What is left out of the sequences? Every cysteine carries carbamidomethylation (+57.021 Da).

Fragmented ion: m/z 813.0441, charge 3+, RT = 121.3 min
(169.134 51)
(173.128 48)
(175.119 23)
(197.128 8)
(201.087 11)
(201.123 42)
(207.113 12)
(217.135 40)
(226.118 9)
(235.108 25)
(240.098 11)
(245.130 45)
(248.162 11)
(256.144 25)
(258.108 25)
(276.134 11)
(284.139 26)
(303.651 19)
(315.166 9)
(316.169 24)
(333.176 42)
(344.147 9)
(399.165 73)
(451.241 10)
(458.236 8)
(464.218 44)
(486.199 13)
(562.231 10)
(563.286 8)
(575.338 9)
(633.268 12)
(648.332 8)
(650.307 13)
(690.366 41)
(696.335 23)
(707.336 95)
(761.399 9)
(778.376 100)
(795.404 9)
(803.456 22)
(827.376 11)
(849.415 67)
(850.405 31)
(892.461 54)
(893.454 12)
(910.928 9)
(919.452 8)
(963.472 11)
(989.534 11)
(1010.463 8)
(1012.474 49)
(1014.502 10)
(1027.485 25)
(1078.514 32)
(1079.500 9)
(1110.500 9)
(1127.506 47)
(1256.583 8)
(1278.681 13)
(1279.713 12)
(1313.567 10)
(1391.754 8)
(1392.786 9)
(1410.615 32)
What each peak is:
m/z 333.176: y3
m/z 464.218: y4
m/z 563.286: y5
m/z 650.307: y6
m/z 707.336: y7
m/z 778.376: y8
m/z 849.415: y9
m/z 1012.474: y10
m/z 1127.506: y11
m/z 1313.567: y12
m/z 1410.615: y13
m/z 245.130: b2
m/z 316.169: b3
m/z 827.376: b7
m/z 1027.485: b9
m/z 315.166: y3-H2O
m/z 1010.463: b9-NH3
m/z 217.135: a2
m/z 173.128: int. IS-CO
m/z 201.123: int. IS
m/z 207.113: int. AY-CO
m/z 235.108: int. AY
m/z 256.144: int. PW-CO
m/z 284.139: int. PW
m/z 399.165: int. PWD
m/z 486.199: int. SPWD
m/z 562.231: int. PWDY
m/z 633.268: int. PWDYA
Proposed peptide: LMAYFSNISPWDYAAGSVMGEK, probability 0.99
Chemical formula: C111H161N25O33S2; Theoretical neutral mass: 2436.1130 Da; Precursor mass error: -1.0 ppm; Share of listed intensity explained: 63%; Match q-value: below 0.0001; Protein match: Inositol monophosphatase family protein (IGS65_002575, A0AAX1K3Q8); Residues: 194-215; Residues whose order the peaks leave open: L1-M2, Y4-N7, I8-S9, G20-K22

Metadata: Species of origin: Streptococcus mutans serotype C. For digestion, trypsin was used. Instrument of acquisition: Q Exactive HF.